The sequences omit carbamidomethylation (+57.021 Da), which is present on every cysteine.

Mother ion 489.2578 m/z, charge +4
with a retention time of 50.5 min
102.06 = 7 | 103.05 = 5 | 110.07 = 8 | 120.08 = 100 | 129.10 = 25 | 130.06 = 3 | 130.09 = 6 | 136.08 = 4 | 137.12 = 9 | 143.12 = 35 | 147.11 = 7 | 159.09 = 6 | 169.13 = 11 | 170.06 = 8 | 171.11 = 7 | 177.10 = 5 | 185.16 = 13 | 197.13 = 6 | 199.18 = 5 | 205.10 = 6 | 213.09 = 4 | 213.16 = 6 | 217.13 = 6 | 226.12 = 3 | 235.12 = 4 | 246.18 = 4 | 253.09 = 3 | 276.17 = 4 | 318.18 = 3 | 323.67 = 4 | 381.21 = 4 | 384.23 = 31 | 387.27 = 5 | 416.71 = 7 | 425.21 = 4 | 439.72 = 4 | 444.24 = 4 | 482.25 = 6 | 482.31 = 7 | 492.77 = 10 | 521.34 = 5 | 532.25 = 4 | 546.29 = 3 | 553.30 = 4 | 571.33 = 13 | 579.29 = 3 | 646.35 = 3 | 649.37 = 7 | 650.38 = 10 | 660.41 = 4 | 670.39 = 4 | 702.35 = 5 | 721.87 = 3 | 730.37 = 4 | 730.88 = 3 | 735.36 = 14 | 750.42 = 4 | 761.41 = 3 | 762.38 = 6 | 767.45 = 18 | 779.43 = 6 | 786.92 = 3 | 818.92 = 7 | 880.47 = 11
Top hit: FGIIM[Oxidation]RDPQTEEFKVK
P(correct): 99%
Also possible: none close
Precursor mass error: -0.5 ppm; Share of listed intensity explained: 45%; From protein: 17S U2 SnRNP complex component HTATSF1 (HTATSF1, O43719); Species: Homo sapiens; Measured neutral mass: 1953.002 Da; Order not fixed by the main ion series: F1-G2, M5-D7, P8-Q9, F13-K14
What each peak is:
Imm-E 102.06
Imm-F 120.08
y1-H2O 129.10
y1-NH3 130.09
y1 147.11
a2 177.10
b2 205.10
y2 246.18
b3 318.18
y6-H2O++ 381.21
b7-NH3++ 416.71
b7++ 425.21
y4 521.34
int(IM[Oxidation]RD) 532.25
y13+++ 546.29
y9++ 553.30
b10-H2O++ 579.29
y5 650.38
y6-H2O 761.41
y12++ 762.38
y6 779.43
y13-CH4SO++ 786.92
y13++ 818.92
y7 880.47

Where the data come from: Species sampled: Homo sapiens. Sample conditions: extract: whole proteome; method: triplex SILAC (light/medium/heavy), basic reversed-phase fractionation, Q Exactive; silac mix: light lenalidomide 1 uM, medium lenalidomide 10 uM, heavy DMSO; fraction: 15. The proteins were cleaved with trypsin. Fragmentation was done with HCD.